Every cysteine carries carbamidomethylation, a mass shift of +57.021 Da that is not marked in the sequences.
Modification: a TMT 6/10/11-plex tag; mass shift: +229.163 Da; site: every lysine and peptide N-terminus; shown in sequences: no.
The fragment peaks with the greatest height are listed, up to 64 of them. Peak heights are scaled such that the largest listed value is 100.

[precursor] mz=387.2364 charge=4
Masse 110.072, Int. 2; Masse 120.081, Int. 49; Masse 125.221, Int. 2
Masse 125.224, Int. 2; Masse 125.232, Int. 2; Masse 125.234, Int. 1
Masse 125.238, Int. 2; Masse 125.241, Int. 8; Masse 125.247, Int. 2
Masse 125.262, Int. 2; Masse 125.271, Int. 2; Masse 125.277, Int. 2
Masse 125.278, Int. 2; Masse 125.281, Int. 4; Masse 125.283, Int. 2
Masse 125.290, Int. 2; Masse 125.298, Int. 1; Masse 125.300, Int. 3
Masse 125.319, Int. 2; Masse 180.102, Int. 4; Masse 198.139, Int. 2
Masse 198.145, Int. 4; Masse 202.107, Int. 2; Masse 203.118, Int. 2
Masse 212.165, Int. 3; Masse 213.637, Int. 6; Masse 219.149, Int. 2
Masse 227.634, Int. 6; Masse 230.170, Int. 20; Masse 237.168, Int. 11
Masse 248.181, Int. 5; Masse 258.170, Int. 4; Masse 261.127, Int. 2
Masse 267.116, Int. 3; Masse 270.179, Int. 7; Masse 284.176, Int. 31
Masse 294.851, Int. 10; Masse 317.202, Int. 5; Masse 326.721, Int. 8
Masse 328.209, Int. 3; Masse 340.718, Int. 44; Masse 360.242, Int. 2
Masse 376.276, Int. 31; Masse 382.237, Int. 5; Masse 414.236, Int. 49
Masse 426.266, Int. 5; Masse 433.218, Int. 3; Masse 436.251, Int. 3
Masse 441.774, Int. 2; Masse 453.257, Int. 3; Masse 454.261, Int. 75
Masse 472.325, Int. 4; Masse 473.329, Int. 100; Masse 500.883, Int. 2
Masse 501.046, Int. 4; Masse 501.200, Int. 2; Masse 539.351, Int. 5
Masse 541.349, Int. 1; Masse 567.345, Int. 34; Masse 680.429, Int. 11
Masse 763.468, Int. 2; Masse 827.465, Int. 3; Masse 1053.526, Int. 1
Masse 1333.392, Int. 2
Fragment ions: y1+ +K 376.276; y2+ +P 473.329; y2++ 237.168; b1+ +S 317.202; b2+ +H 454.261; b2++ 227.634; b3+ +I 567.345; b3++ 284.176; b4+ +L 680.429; b4++ 340.718; b5+ +M[Oxidation] 827.465; b5++ 414.236; b2-H2O+ 436.251; b5-CH4SO+ 763.468; a2+ 426.266; a3+ 539.351; internal LM[Oxidation] 261.127; immonium H 110.072; immonium F 120.081; intact tag 230.170
What it could be:
1) SHILM[Oxidation]FVPK (high)
Mods: oxidation on M5; Intensity explained: 79%; Measured neutral mass: 1544.916 Da; Order not fixed by the main ion series: F6-V7

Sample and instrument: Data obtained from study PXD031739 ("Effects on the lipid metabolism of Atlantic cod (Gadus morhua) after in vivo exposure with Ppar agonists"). The sample material stems from Gadus morhua. Enzyme used for proteolysis: trypsin. These are HCD spectra acquired on Q Exactive.